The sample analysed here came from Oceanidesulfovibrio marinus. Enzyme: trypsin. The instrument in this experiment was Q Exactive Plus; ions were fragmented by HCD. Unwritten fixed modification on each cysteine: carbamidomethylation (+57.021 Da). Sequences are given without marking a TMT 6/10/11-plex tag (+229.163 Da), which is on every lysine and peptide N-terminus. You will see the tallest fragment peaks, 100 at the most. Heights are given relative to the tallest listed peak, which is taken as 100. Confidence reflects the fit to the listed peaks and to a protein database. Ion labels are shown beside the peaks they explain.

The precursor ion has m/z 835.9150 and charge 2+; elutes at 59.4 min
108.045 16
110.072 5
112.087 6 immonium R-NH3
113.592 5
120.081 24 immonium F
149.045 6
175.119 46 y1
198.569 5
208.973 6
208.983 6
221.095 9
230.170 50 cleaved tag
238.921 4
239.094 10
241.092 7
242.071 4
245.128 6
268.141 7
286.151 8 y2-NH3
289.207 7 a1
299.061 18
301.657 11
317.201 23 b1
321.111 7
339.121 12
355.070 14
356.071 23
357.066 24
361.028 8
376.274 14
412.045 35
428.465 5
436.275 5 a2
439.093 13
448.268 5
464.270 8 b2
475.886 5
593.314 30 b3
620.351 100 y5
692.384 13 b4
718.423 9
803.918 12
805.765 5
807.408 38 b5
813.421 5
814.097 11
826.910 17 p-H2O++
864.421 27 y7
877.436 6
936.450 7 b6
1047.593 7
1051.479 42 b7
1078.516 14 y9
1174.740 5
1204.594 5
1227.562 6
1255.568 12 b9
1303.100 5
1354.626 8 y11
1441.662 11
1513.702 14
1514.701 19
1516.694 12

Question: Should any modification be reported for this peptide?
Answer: No, none to report.

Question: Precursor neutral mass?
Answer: It comes to 1669.815 Da, via (m/z − 1.00728) × 2.

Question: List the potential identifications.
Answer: SFEVDEDGFLQR 0.99

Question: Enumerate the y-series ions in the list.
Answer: y1, y5, y7, y9 and y11.

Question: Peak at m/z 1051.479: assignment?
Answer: m/z 1051.479 is labelled b7, which refers to the first 7 residues (SFEVDED), charge 1+.